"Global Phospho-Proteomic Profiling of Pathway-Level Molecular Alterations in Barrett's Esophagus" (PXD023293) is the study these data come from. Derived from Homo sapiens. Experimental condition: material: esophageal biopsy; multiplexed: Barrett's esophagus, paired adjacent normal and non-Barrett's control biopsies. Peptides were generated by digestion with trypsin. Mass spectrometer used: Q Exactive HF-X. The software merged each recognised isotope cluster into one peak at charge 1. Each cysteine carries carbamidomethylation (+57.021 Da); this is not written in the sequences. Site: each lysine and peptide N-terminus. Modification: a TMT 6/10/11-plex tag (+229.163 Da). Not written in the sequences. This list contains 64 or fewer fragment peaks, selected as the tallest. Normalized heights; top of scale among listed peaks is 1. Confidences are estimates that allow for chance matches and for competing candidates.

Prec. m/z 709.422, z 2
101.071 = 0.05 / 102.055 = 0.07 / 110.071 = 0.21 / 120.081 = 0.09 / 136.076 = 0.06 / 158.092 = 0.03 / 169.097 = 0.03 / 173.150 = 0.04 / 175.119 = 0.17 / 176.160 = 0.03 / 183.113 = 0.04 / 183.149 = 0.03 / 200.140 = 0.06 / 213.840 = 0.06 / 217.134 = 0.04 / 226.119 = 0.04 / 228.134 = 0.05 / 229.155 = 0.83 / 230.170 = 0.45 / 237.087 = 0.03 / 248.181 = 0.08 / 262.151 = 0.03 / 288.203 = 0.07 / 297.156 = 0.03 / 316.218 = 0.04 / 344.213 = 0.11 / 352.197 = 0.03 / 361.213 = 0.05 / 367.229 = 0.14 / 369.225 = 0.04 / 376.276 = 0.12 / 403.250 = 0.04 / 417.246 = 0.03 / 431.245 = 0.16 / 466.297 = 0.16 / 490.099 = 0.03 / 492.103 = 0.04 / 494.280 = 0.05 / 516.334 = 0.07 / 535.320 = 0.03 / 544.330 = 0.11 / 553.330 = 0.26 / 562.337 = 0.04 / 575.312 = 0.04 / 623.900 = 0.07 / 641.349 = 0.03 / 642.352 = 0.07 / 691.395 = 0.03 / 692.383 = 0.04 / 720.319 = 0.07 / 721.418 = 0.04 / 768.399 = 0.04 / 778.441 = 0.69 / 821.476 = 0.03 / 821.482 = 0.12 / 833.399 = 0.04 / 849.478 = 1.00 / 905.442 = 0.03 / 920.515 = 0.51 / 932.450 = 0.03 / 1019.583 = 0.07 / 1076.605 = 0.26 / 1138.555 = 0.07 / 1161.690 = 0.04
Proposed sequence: HVSPAGAAVGIPL
Est. probability: 0.99
PTMs: only the fixed ones
Molecular formula: C62[13C]4H109N16[15N]O17
Bond coverage: 10 of 12
Protein: Bifunctional purine biosynthesis protein ATIC (ATIC, P31939)
Location: 267-279
Precursor neutral mass: 1416.829 Da
Cleavage: one end was not made by the enzyme
Order taken from the database: P4-A5, P12-L13
Annotation:
immonium H: 110.071
int PA: 169.097
int PAG: 226.119
int AVG: 228.134
y(2): 229.155
whole tag: 230.170
int PAGA: 297.156
b(1): 367.229
b(2): 466.297
b(3)-H2O: 535.320
b(3): 553.330
b(5): 721.418
b(6): 778.441
a(7): 821.482
b(7): 849.478
b(8): 920.515
b(9): 1019.583
b(10): 1076.605